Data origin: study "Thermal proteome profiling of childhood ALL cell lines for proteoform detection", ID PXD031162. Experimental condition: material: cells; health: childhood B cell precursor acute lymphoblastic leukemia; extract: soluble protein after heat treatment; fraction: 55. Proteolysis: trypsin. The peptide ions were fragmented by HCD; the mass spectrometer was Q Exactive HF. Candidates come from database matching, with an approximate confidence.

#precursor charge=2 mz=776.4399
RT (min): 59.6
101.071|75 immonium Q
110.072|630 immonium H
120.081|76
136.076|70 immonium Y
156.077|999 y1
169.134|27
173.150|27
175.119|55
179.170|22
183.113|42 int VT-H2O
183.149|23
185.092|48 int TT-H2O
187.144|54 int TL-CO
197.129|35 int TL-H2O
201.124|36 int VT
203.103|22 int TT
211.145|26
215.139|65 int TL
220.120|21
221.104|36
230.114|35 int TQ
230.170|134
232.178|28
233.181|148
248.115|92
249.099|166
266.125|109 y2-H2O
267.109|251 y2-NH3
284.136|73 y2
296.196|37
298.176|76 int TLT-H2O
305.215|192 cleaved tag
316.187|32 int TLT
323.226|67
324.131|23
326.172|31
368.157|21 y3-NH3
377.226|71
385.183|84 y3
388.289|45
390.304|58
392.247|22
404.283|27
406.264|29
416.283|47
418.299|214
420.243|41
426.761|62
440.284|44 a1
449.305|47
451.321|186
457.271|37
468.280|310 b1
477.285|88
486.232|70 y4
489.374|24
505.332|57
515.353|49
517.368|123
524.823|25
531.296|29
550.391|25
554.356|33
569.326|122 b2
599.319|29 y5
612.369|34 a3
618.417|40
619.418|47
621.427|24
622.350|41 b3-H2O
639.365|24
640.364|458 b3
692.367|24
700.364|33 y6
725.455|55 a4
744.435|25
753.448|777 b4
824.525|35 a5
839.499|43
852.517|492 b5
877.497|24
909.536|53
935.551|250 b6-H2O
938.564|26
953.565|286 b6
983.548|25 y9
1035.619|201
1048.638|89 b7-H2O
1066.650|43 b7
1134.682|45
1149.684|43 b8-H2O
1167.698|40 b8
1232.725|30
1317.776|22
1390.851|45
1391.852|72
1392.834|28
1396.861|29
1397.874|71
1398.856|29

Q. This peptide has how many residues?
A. Length: 11 residues.

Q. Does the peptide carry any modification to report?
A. Yes, report a TMTpro tag on the N-terminus.

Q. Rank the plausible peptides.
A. (+304.21)-YTALVTLTTQH (0.99)

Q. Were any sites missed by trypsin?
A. No.

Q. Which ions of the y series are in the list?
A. y1, y2, y3, y4, y5, y6 and y9.

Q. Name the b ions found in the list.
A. b1, b2, b3, b4, b5, b6, b7 and b8.

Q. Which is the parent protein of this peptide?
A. Microtubule-actin cross-linking factor 1, isoforms 1/2/3/4/5 (MACF1, Q9UPN3), residues 1392 to 1402.